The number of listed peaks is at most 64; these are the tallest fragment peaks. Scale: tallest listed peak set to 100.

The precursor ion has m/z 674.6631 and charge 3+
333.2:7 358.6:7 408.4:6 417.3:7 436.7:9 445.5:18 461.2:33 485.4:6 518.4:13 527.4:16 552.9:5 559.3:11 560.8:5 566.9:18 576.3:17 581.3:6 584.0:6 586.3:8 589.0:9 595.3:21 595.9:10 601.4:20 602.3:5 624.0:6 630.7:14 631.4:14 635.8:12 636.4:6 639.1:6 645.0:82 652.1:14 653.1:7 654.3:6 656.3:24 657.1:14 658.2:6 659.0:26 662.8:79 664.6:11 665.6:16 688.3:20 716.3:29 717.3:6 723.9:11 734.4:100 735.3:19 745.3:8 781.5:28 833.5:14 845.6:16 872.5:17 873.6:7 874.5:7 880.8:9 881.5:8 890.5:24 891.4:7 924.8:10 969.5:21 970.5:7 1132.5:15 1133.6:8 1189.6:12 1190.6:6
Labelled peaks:
y3+ +ASR 333.2
y5+ +GA 461.2
y6+ +D 576.3
y8+ +GT 734.4
y9+ +V 833.5
y9++ 417.3
y10+ +G 890.5
y11++ +Y 527.4
y12++ +L 584.0
b6+ 688.3
b9+ +PAL 969.5
b9++ 485.4
b10+ +Y 1132.5
b10++ 566.9
b11+ +G 1189.6
b11++ 595.3
b12++ +V 645.0
b14++ +GT 723.9
b15++ +D 781.5
b17++ +GA 845.6
b18++ +A 880.8
b19++ +S 924.8
y6-NH3+ 559.3
y8-H2O+ 716.3
y11-H2O++ 518.4
y14-H2O++ 659.0
b11-H2O++ 586.3
b12-H2O++ 635.8
y8+ iso1 735.3
y10+ iso1 891.4
b9+ iso1 970.5
b10+ iso1 1133.6
b11+ iso1 1190.6
ID: EKSEDVPALYGVGTDGAASR (very strong, 99%)
Molecular formula: C85H136N24O33 | Error: -1.3 ppm | Backbone bonds with an ion: 11 of 19

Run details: Sample from Haloferax volcanii. Sample details: strain: H66; genotype: wild type; material: cells; extract: cytosolic fraction; medium: Hv-Ca medium with uracil; time: exponential phase (OD650 0.6-0.74). The digesting enzyme was trypsin. Tandem mass spectra were obtained on LTQ Orbitrap Velos by means of CID fragmentation. Fragment tolerance: 0.5 m/z.